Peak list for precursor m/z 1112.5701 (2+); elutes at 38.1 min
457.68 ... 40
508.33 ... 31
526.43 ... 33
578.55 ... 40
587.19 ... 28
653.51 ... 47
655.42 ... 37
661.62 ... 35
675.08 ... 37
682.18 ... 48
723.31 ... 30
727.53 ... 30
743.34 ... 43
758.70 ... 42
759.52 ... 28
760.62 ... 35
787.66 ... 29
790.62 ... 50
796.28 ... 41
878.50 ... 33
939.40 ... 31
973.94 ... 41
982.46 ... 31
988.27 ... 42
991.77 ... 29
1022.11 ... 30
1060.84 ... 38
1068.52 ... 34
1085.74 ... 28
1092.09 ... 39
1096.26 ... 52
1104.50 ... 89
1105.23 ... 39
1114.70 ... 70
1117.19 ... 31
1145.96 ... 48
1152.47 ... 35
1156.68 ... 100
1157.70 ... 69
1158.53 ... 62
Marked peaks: {"y7": 796.28, "y11": 1156.68, "b7": 653.51, "b11": 1068.52, "y11+i": 1157.70}
Top candidate: GPQVTAVNSVDTSTAEAAPPRR [0.60]

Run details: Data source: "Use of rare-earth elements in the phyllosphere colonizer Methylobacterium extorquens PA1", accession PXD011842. The material is from Methylorubrum extorquens PA1. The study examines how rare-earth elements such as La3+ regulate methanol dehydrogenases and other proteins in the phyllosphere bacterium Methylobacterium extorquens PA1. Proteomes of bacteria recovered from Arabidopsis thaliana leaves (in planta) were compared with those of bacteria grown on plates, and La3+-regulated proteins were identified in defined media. Recorded for this sample: strain: PA1; material: bacterial cells; setting: in planta (Arabidopsis thaliana phyllosphere). Proteolytic enzyme: trypsin. Setup: Orbitrap Fusion, HCD. Fragments were measured at unit resolution, so match them within 0.5 m/z.